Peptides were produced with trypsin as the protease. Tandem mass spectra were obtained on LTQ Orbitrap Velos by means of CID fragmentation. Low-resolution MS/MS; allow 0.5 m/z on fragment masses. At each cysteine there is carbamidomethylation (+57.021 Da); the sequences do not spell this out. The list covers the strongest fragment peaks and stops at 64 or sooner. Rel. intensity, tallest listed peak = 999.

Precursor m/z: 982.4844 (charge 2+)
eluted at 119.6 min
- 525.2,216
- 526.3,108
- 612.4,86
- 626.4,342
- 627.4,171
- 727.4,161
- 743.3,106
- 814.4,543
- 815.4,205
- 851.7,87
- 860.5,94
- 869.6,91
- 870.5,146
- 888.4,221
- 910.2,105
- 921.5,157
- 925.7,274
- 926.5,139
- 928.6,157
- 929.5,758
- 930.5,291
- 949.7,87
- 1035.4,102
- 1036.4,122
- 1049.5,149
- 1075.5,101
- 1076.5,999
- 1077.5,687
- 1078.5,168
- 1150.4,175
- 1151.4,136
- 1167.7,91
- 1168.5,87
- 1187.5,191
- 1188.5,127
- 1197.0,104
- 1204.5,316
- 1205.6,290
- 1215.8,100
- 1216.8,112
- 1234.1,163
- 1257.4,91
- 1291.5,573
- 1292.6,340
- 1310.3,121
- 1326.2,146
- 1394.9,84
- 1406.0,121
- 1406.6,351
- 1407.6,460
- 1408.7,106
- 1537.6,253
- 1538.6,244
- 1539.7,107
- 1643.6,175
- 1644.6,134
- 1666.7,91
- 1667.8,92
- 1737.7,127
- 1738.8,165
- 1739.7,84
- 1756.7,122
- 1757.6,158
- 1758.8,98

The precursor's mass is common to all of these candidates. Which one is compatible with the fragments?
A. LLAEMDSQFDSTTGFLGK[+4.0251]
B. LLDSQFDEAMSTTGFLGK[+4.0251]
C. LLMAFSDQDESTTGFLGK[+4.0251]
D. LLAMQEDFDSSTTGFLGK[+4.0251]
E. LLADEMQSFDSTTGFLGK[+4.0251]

Answer: A (LLAEMDSQFDSTTGFLGK[+4.0251]).

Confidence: very strong, 99%
Peaks accounted for: 525.2 (y5), 626.4 (y6), 627.4 (y6 iso1), 727.4 (y7), 814.4 (y8), 815.4 (y8 iso1), 869.6 (y16^2+), 888.4 (b8), 929.5 (y9), 930.5 (y9 iso1), 1035.4 (b9), 1076.5 (y10), 1077.5 (y10 iso1), 1150.4 (b10), 1151.4 (b10 iso1), 1187.5 (y11-17), 1188.5 (y11-17 iso1), 1204.5 (y11), 1205.6 (y11 iso1), 1291.5 (y12), 1292.6 (y12 iso1), 1406.6 (y13), 1537.6 (y14), 1538.6 (y14 iso1), 1643.6 (b15), 1644.6 (b15 iso1), 1666.7 (y15), 1667.8 (y15 iso1), 1737.7 (y16), 1738.8 (b16-18), 1756.7 (b16), 1757.6 (b16 iso1)